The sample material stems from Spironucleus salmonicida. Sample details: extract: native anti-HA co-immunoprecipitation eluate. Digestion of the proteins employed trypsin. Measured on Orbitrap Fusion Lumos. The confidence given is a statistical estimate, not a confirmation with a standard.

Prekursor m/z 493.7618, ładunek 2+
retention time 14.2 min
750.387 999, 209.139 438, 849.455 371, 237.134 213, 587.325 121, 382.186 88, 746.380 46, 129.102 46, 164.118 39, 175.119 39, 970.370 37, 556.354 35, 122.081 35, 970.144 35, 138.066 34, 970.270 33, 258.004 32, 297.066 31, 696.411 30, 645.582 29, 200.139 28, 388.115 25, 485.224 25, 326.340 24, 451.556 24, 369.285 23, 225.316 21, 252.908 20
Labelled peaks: y1+ +R (175.12) | y6+ (587.33) | y7+ +Y (750.39) | y8+ +V (849.46) | b2+ +HV (237.13) | b3-H2O+ (382.19) | a2+ (209.14)
Match: HVYGQVGAR (99%)
Modifications: none; Formula: C43H67N15O12; Theoretical neutral mass: 985.5094 Da; Error: -0.3 ppm; Explained intensity: 78%; Bonds covered: 4 of 8; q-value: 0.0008; Species: Spironucleus salmonicida; Order taken from the database: G4-A8